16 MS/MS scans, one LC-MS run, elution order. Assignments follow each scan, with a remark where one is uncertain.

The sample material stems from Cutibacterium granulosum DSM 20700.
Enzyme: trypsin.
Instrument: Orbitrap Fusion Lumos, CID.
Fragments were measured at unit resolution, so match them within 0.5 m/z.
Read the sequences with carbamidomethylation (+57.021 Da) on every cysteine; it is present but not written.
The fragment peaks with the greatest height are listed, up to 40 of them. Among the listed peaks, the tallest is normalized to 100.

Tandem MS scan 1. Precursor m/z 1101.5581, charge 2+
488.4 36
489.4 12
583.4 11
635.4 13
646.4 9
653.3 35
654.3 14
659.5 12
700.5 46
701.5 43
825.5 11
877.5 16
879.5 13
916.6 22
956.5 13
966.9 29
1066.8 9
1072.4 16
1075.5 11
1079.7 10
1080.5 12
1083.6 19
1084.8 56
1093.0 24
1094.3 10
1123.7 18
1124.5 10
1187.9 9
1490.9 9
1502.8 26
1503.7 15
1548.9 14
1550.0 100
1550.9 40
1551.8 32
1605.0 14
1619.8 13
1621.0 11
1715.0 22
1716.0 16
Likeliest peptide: KAGTSHAPQ(+0.98)MLYSEPDLTVR
Confidence: more likely than not
Also possible: KAGTSHAPQMLYSEPDLTVR at M+1 - less likely
Either deamidation, or the instrument picked a heavier isotope.
Fragment matches, taking the likeliest candidate: 1550.0: y13, 700.5: y6, 1550.9: y13 iso1, 488.4: y4, 653.3: b7, 1502.8: b14, 916.6: y8, 1123.7: b11, 1503.7: b14 iso1, 654.3: b7 iso1, 635.4: b7-H2O, 879.5: b9, 489.4: y4 iso1, 1124.5: b11 iso1, 1079.7: y9

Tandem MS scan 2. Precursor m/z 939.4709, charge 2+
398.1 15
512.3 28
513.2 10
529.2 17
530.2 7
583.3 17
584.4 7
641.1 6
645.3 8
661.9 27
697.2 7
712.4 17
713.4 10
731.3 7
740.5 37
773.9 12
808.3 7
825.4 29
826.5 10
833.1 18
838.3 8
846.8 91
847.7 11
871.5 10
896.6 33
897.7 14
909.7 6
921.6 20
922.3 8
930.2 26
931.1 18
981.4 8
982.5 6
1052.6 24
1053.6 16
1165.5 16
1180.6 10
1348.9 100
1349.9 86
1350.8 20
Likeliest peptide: ANPDMPAQGVAIEAHLDK at M+1
Confidence: almost certain
Also possible: nothing close
Fragment matches: 1348.9: y13, 846.8: y16++, 1349.9: y13 iso1, 740.5: y14++, 896.6: y8, 825.4: y7 or b8, 512.3: y4 or b5-NH3, 930.2: prec-H2O++, 1052.6: y10 or b11, 712.4: y6, 529.2: b5, 583.3: y5, 1165.5: b12, 398.1: b4, 897.7: y8 iso1, 1180.6: y11, 713.4: y6 iso1, 981.4: b10, 584.4: y5 iso1, 808.3: b8-NH3, 530.2: b5 iso1, 731.3: y14-H2O++, 697.2: b7, 982.5: b10 iso1

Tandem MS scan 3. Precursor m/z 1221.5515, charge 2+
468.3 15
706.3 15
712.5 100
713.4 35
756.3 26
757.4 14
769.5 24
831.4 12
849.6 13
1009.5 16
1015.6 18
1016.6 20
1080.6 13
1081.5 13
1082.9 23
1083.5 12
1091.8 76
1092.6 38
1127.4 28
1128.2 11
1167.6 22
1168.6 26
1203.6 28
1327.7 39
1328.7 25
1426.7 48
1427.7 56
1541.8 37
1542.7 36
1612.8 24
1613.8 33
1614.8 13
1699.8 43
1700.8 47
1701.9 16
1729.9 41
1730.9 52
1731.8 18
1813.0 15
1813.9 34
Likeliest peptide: STAPSGQLSADVCSACHPFYTGK at M+1
Confidence: almost certain
Also possible: nothing close
Fragment matches: 712.5: y6, 1091.8: y20++, 1730.9: b17 iso1, 1426.7: y12, 1700.8: y15 iso1, 1699.8: y15, 1729.9: b17, 1327.7: y11, 1541.8: y13, 1542.7: y13 iso1, 713.4: y6 iso1, 1127.4: y21++, 1328.7: y11 iso1, 1612.8: y14, 1167.6: y10, 1015.6: b11, 1009.5: y8, 468.3: y4, 1813.0: y16, 849.6: y7, 1080.6: y9, 831.4: y7-H2O

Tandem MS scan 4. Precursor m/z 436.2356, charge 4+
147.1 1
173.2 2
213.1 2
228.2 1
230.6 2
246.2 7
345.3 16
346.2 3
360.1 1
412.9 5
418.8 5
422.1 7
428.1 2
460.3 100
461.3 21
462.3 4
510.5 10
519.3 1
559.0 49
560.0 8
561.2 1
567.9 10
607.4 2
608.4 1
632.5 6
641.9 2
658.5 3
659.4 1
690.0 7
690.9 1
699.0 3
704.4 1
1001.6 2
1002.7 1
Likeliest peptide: ELSIKHDVDPFDVVK at M+1
Confidence: almost certain
Also possible: nothing close
Fragment matches: 460.3: y4, 559.0: b10-H2O++, 461.3: y4 iso1, 345.3: y3, 567.9: b10++, 510.5: b9-H2O++, 246.2: y2, 690.0: b12-H2O++, 632.5: b11-H2O++, 699.0: b12++

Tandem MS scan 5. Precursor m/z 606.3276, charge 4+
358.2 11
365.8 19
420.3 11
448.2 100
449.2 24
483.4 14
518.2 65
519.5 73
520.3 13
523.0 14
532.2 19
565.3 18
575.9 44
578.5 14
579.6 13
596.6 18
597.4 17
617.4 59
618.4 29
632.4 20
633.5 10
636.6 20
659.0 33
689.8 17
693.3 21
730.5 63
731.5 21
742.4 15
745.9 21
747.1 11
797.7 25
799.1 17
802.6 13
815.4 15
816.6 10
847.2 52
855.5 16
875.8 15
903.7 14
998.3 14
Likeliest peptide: GKYVPQEEINLLLVEHAQQGR at M+1
Confidence: more likely than not
Also possible: GKYVPQEEIN(+0.98)LLLVEHAQQGR - less likely
Either deamidation, or the instrument picked a heavier isotope.
Fragment matches, taking the likeliest candidate: 448.2: b4, 519.5: y9++, 575.9: y10++, 659.0: y17+++, 449.2: b4 iso1, 745.9: y13++, 693.3: b12++, 636.6: b11++, 632.4: y11++, 799.1: b14++, 689.8: y12++, 523.0: b9++, 420.3: a4

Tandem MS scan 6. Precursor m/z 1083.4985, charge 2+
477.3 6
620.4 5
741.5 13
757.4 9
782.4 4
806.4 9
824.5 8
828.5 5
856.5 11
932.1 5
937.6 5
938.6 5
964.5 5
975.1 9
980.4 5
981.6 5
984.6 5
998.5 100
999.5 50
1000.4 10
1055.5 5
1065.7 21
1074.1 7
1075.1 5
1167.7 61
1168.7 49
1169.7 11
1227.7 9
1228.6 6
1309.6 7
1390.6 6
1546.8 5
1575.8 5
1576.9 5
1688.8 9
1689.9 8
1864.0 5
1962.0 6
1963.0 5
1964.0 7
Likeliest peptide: TDREFYADPTYGEMWVGK at M+1
Confidence: about even
Also possible: nothing close
Fragment matches: 998.5: b8, 1167.7: y10, 999.5: b8 iso1, 1168.7: y10 iso1, 806.4: y7, 975.1: y16++, 1074.1: prec-H2O++, 1962.0: b16, 932.1: b15++, 1963.0: b16 iso1, 980.4: b8-H2O, 620.4: y5

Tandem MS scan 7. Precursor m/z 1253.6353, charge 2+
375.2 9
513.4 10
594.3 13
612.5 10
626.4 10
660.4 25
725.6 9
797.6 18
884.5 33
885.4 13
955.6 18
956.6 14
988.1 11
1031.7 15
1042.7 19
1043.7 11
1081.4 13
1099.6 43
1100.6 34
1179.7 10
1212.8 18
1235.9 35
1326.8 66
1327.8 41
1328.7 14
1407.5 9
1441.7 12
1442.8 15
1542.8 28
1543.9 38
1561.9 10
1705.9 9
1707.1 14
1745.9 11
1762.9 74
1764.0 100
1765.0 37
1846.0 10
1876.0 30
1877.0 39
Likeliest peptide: VSGTVSVIGYTDNLGSASHGLDLSR at M+1
Confidence: almost certain
Also possible: nothing close
Fragment matches: 1764.0: y17 iso1, 1762.9: y17, 1326.8: y13, 1099.6: y11, 1327.8: y13 iso1, 1877.0: y18 iso1, 1100.6: y11 iso1, 884.5: y8, 1876.0: y18, 1542.8: y15, 660.4: y6, 1042.7: y10, 955.6: y9, 797.6: y7, 1212.8: y12, 1031.7: y20++, 956.6: y9 iso1, 885.4: y8 iso1, 1441.7: y14, 988.1: y19++, 1745.9: y17-NH3, 1043.7: y10 iso1, 612.5: b7-H2O, 1846.0: b19, 1179.7: b12, 513.4: b6-H2O, 725.6: b8-H2O, 375.2: y3, 1705.9: y16

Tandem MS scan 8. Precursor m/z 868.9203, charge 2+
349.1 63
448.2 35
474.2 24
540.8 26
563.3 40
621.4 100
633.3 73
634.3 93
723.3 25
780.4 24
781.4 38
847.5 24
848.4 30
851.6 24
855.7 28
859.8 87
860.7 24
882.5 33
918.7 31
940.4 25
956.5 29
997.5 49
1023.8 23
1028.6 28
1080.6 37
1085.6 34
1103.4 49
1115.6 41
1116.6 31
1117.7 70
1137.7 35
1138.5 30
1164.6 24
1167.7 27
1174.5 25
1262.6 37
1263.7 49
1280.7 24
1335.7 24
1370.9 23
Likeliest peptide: VSDTAFSFTFGQTAEK at M+1
Confidence: highly likely
Also possible: nothing close
Fragment matches: 621.4: b6, 859.8: prec-H2O++, 633.3: y6, 1103.4: b10, 1115.6: y10, 1262.6: y11, 448.2: y4, 1085.6: b10-H2O, 1116.6: y10 iso1, 956.5: b9, 1028.6: y9, 780.4: y7, 474.2: b5

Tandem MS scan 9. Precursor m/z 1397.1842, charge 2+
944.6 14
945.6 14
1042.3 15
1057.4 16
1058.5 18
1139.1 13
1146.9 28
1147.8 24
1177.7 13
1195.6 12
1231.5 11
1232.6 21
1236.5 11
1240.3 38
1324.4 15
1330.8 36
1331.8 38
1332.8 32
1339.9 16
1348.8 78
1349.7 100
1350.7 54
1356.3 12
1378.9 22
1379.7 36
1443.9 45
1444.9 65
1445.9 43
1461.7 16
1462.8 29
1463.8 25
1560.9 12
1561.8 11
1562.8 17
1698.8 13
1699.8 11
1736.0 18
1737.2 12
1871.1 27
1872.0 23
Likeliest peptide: DVVWPLPDATHVLPGHGGSTQ(+0.98)MGYEK at M+1
Confidence: highly likely
Also possible: nothing close
Fragment matches: 1349.7: y13, 1350.7: y13 iso1, 1443.9: b13, 1240.3: y23++, 1330.8: b12, 1462.8: y14, 1871.1: y18, 1463.8: y14 iso1, 1872.0: y18 iso1, 1058.5: y10, 1042.3: y20++, 944.6: y8, 1698.8: y16, 1177.7: b23++ or y11-H2O, 1195.6: y11, 1561.8: y15, 1699.8: y16 iso1

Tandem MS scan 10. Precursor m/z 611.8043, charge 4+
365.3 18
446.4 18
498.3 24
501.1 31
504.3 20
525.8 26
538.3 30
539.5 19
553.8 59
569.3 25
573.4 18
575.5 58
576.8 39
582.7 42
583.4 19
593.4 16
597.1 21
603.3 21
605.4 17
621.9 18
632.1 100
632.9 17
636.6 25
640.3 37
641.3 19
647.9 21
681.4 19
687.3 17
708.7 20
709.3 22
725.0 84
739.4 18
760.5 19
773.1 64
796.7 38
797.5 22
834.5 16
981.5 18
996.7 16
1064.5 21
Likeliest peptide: AAELSSHDLASVLMSGVSAHDFAK at M+1
Confidence: highly likely
Also possible: nothing close
Fragment matches: 632.1: y12++, 725.0: y14++, 575.5: y11++, 498.3: b10++, 647.9: b13++, 1064.5: b11-H2O, 681.4: y13++, 760.5: y15++, 365.3: y3, 687.3: y20+++

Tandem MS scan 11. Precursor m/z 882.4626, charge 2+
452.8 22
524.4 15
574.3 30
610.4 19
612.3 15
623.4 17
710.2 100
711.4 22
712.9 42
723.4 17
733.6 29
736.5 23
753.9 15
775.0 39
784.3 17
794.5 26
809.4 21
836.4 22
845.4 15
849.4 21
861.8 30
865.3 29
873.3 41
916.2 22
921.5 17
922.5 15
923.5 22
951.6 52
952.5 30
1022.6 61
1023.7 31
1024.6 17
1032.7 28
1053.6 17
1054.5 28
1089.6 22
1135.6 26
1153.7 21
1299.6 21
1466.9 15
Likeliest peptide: EGASPADIAAGLSYSVVR at M+1
Confidence: highly likely
Also possible: nothing close
Fragment matches: 710.2: y6, 1022.6: y10, 951.6: y9, 873.3: prec-H2O++, 1023.7: y10 iso1, 952.5: y9 iso1, 865.3: b10-H2O, 1135.6: y11, 794.5: b9-H2O, 610.4: b7-H2O, 723.4: b8-H2O, 623.4: y5, 1053.6: b12

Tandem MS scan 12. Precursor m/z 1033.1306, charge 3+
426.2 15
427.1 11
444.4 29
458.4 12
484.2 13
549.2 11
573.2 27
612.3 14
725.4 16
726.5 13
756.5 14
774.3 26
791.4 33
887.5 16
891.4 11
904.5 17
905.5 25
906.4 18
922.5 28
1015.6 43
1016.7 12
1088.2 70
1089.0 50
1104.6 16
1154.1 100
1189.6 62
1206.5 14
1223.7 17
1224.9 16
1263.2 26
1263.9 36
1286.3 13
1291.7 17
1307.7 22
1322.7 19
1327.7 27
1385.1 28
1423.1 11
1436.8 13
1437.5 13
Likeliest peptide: TNLDEFAMGSSTETSAFGPTHN(+0.98)PWDLDR
Confidence: about even
Also possible: TNLDEFAMGSSTETSAFGPTHNPWDLDR at M+1 - less likely
Either deamidation, or the instrument picked a heavier isotope.
Fragment matches, taking the likeliest candidate: 1154.1: y21++, 1088.2: y20++, 1189.6: y22++, 791.4: b7, 444.4: b4, 922.5: b8 or y16++, 1385.1: y25++, 1327.7: y24++, 573.2: b5, 1263.2: y23++, 905.5: b8-NH3, 906.4: b8-NH3 iso1, 904.5: b8-H2O, 426.2: b4-H2O

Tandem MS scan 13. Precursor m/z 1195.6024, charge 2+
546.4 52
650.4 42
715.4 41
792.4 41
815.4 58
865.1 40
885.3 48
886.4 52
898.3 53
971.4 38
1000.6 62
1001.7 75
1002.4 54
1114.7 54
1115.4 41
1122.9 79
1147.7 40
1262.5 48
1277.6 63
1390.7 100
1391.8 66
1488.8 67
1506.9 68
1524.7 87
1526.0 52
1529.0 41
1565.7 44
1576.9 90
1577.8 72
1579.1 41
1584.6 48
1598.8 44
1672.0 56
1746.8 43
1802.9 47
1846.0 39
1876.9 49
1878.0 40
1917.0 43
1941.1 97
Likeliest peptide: IYVHSDVADEFIHAFVAQAEK at M+1
Confidence: about even
Also possible: IYVHSDVADEFIHAFVAQ(+0.98)AEK - less likely
Either deamidation, or the instrument picked a heavier isotope.
Fragment matches, taking the likeliest candidate: 1000.6: y9, 546.4: y5, 1876.9: y17, 792.4: y7, 715.4: b6, 1878.0: y17 iso1

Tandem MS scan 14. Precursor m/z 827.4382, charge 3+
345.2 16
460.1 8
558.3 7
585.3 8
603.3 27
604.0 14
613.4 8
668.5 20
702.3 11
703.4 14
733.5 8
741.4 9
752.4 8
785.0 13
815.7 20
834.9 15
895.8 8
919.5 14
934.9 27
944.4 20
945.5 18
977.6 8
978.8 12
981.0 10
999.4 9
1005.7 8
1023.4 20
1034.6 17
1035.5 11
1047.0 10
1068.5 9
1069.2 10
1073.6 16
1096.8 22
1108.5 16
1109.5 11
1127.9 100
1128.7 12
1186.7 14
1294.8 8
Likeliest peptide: LIN(+0.98)AAESIVSDSLTGLASAHPGSIR
Confidence: more likely than not
Also possible: nothing close
Fragment matches: 1127.9: y23++, 934.9: y19++, 1034.6: y21++, 834.9: y17++, 785.0: y16++, 741.4: y15++, 999.4: y20++ or b10, 613.4: b6, 585.3: a6, 752.4: y23+++

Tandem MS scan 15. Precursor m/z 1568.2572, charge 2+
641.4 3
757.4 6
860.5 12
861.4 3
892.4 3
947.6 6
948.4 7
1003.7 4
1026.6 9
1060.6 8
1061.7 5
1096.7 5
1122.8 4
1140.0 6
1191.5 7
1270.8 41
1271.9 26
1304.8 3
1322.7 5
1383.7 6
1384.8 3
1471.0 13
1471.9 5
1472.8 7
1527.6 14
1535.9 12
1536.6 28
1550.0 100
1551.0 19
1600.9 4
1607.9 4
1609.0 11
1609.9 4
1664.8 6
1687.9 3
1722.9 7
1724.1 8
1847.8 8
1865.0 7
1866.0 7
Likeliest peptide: GVTSIAYETVEM(+15.99)DDHSLPLLSPMSEIAGR at M+1
Confidence: highly likely
Also possible: nothing close
Fragment matches: 1270.8: y12, 1271.9: y12 iso1, 1527.6: b14, 1471.0: y14, 860.5: y8, 1724.1: y16 iso1, 1060.6: y10, 1847.8: b17-NH3, 1722.9: y16, 1866.0: b17 iso1, 1865.0: b17, 947.6: y9, 1383.7: y13, 1664.8: b15, 1471.9: y14 iso1, 1061.7: y10 iso1, 1607.9: y15, 1122.8: a11, 861.4: y8 iso1

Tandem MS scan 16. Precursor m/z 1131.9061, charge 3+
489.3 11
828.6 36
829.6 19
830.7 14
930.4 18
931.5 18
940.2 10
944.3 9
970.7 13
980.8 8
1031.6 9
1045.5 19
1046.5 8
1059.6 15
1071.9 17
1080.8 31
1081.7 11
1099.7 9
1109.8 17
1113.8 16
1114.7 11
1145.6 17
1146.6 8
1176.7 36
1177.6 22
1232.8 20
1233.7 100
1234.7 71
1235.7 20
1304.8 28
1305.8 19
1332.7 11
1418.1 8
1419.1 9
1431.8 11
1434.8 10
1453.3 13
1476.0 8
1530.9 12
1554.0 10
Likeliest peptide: SVAMTEAQLKAEAEGAESTAIAGPINYTVTVGGR at M+1
Confidence: about even
Also possible: SVAMTEAQ(+0.98)LKAEAEGAESTAIAGPINYTVTVGGR - less likely
Either deamidation, or the instrument picked a heavier isotope.
Fragment matches, taking the likeliest candidate: 1233.7: y12, 1234.7: y12 iso1, 1176.7: y11, 1080.8: b22++, 1304.8: y13, 1177.6: y11 iso1, 1045.5: b21++, 1305.8: y13 iso1, 1059.6: b10, 489.3: y5, 1031.6: a10